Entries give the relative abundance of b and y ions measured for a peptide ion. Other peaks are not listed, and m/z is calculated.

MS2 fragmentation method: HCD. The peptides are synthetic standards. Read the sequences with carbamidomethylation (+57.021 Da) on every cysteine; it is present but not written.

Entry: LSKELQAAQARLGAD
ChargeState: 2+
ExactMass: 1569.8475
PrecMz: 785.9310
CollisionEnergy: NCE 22
data:
  685.87: 999  # y13++
  719.41: 999  # b14++
  801.42: 500  # y8
  872.46: 999  # y9
  1000.52: 500  # y10

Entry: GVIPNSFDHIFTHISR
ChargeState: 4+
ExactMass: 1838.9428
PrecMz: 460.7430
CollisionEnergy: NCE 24
data:
  157.10: 70  # b2
  256.65: 10  # y4++
  262.15: 10  # y2
  270.18: 40  # b3
  375.24: 20  # y3
  380.71: 20  # y6++
  437.25: 20  # y7++
  491.91: 30  # y12+++
  505.78: 50  # y8++
  512.29: 30  # y4
  524.26: 999  # y13+++
  561.96: 120  # y14+++
  563.29: 30  # y9++
  613.34: 40  # y5
  636.83: 30  # y10++
  680.34: 130  # y11++
  737.37: 170  # y12++
  760.41: 90  # y6
  785.89: 60  # y13++
  873.49: 10  # y7

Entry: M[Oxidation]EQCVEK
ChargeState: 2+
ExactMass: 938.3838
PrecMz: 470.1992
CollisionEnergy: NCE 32
data:
  147.11: 999  # y1
  276.16: 500  # y2
  375.22: 120  # y3
  535.25: 699  # y4
  663.31: 390  # y5
  792.36: 440  # y6

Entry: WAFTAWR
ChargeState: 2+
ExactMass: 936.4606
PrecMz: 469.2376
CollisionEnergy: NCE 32
data:
  175.12: 140  # y1
  258.12: 240  # b2
  361.20: 50  # y2
  405.19: 10  # b3
  432.24: 140  # y3
  533.28: 400  # y4
  680.35: 999  # y5
  751.39: 709  # y6